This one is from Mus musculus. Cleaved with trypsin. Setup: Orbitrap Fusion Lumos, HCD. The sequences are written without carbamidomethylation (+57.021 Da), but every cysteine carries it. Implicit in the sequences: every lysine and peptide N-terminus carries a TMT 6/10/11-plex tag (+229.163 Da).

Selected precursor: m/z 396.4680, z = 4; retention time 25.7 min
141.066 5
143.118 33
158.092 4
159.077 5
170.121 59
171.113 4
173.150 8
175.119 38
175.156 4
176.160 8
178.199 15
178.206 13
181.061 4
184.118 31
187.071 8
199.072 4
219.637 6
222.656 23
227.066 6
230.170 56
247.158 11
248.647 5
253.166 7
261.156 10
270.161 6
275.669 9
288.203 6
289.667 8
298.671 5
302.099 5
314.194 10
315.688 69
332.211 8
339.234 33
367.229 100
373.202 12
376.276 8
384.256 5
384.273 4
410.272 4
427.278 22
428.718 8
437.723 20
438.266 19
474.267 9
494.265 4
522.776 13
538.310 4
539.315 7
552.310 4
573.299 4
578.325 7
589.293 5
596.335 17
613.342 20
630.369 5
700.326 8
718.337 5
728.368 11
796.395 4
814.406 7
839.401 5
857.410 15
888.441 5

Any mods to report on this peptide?
No reportable modification.

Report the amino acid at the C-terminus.
That is arginine (R).

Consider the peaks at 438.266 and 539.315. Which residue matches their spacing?
For a gap of 101.049, the match is threonine (T), with residue mass 101.048.

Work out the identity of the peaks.
y(1) +R = 175.119, y(3)++ +LR = 222.656, y(5) +GE = 630.369, y(5)++ = 315.688, y(6)++ +D = 373.202, y(7)++ +E = 437.723, y(8)++ +I = 494.265, y(9)++ +G = 522.776, y(10)++ +T = 573.299, b(1) +H = 367.229, b(1)++ = 184.118, b(2) +A = 438.266, b(2)++ = 219.637, b(3) +T = 539.315, b(3)++ = 270.161, b(4) +G = 596.335, b(4)++ = 298.671, y(1)-NH3 = 158.092, y(2)-NH3 = 314.194, y(3)-NH3 = 427.278, y(5)-NH3 = 613.342, y(6)-NH3 = 728.368, y(7)-NH3 = 857.410, y(7)-H2O++ = 428.718, b(3)-H2O++ = 261.156, b(4)-H2O = 578.325, b(4)-H2O++ = 289.667, a(1) = 339.234, a(2) = 410.272, int TG-H2O = 141.066, int GI-CO = 143.118, int TG = 159.077, int GI = 171.113, int GE = 187.071, int EDG = 302.099, tag ion = 230.170

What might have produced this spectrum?
1. HATGIEDGELRR (almost certain, 99%)

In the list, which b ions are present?
b1, b2, b3 and b4.

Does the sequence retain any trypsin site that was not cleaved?
No cut occurred after R11, so the count is 1.

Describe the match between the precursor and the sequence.
Error +0.2 ppm vs. calculated m/z 396.4679.